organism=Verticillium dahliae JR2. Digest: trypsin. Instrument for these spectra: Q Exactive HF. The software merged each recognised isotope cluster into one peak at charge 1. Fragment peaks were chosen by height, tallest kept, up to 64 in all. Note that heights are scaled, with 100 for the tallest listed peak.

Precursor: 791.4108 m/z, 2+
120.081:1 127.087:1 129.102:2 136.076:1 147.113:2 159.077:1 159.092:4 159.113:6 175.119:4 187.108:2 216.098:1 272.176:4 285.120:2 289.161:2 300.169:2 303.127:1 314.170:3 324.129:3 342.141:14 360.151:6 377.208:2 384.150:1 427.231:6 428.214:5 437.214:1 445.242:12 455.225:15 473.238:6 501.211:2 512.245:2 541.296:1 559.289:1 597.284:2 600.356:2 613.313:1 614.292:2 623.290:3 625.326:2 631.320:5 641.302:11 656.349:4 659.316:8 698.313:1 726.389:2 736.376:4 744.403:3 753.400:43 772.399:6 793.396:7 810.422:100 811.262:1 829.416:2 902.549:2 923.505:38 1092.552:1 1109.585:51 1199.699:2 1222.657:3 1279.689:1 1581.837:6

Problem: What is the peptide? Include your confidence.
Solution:
1. SGTGGIWIGPPGNVNR [confident, 99%]

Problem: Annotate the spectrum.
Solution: y8 at 810.422; y10 at 1109.585; y7 at 753.400; y9 at 923.505; b6-H2O at 455.225; b5-H2O at 342.141; a6 at 445.242; b7-H2O at 641.302; b7 at 659.316; y8-NH3 at 793.396; b8 at 772.399; b6 at 473.238; b5 at 360.151; a7 at 631.320; int(IW-CO) at 272.176; y6 at 656.349; W immonium at 159.092; y1 at 175.119; y7-NH3 at 736.376; a8 at 744.403; y11 at 1222.657; y2 at 289.161; b4-H2O at 285.120; int(IW) at 300.169; b9 at 829.416; y10-NH3 at 1092.552; y5 at 559.289; b4 at 303.127; y12 at 1279.689; int(GTG) at 216.098; int(GT) at 159.077

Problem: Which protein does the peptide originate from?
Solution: Uncharacterized protein (VDGE_30067, A0A444RRP6), residues 26 to 41.

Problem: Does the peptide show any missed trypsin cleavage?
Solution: No.

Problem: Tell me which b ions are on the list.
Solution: b4, b5, b6, b7, b8 and b9.

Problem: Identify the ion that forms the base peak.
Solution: m/z 810.422 is identified as y8, representing the last 8 residues (GPPGNVNR), charge 1+.